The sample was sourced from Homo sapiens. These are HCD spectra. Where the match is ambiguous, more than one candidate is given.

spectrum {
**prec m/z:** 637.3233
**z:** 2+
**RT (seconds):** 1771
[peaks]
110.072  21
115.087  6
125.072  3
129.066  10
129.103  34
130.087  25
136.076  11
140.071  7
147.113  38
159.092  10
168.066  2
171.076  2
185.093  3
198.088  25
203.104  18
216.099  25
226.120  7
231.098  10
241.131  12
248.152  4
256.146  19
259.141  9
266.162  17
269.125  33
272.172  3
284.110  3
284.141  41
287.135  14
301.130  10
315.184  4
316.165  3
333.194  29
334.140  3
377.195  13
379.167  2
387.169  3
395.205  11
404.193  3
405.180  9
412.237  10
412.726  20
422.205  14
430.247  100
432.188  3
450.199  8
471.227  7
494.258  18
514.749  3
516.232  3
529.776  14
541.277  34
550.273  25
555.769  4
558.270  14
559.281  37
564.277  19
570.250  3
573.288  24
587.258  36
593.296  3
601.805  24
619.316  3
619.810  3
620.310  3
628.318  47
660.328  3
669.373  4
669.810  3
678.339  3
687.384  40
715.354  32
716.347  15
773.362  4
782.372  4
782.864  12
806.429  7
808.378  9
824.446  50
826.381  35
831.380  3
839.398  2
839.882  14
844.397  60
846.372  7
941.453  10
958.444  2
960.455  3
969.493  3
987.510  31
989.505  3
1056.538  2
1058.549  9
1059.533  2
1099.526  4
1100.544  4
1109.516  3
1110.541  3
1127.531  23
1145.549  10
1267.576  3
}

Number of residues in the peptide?
It has 11 residues.

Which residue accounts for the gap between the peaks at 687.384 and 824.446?
The spacing comes out at 137.062. That corresponds to histidine (H), residue mass 137.059.

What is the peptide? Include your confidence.
#1 AGSAYHKEPWK, probability 0.99

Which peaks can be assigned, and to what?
[(147.11, "y1"), (333.19, "y2"), (430.25, "y3"), (687.38, "y5"), (824.45, "y6"), (412.73, "y6^2"), (987.51, "y7"), (494.26, "y7^2"), (1058.55, "y8"), (529.78, "y8^2"), (573.29, "y9^2"), (601.81, "y10^2"), (129.07, "b2"), (216.10, "b3"), (287.14, "b4"), (450.20, "b5"), (587.26, "b6"), (715.35, "b7"), (844.40, "b8"), (941.45, "b9"), (471.23, "b9^2"), (1127.53, "b10"), (129.10, "y1-H2O"), (130.09, "y1-NH3"), (315.18, "y2-H2O"), (316.17, "y2-NH3"), (412.24, "y3-H2O"), (541.28, "y4-H2O"), (669.37, "y5-H2O"), (806.43, "y6-H2O"), (969.49, "y7-H2O"), (593.30, "y10-NH3^2"), (198.09, "b3-H2O"), (269.13, "b4-H2O"), (432.19, "b5-H2O"), (826.38, "b8-H2O"), (1109.52, "b10-H2O"), (259.14, "a4"), (422.21, "a5"), (628.32, "p-H2O^2"), (256.15, "internal PW-CO"), (266.16, "internal HK"), (284.14, "internal PW"), (301.13, "internal YH"), (377.20, "internal HKE-H2O"), (395.21, "internal HKE"), (558.27, "internal YHKE"), (110.07, "immonium H"), (136.08, "immonium Y"), (159.09, "immonium W")]

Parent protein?
Leucine-rich repeats and immunoglobulin-like domains protein 1 (LRIG1, Q96JA1), residues 899 to 909.

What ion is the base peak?
m/z: 430.247 | Ion: y3 | Description: the last 3 residues (PWK), charge 1+

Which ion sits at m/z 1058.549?
The ion observed at m/z 1058.549 is y8. It represents the last 8 residues (AYHKEPWK), charge 1+.